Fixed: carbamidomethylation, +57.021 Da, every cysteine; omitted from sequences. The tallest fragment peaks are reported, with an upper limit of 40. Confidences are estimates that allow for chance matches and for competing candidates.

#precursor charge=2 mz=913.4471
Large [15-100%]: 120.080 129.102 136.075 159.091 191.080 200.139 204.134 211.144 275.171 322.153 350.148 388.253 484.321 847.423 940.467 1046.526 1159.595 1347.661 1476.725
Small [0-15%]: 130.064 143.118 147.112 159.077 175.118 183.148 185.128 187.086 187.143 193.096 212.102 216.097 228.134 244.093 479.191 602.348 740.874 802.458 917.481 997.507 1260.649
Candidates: none found
Measured neutral mass: 1824.880 Da

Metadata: The study covers Dictyostelium discoideum and Salmonella enterica subsp. enterica serovar Typhimurium str. 14028S. Enzymatic digestion was performed using trypsin. These are HCD spectra acquired on Q Exactive.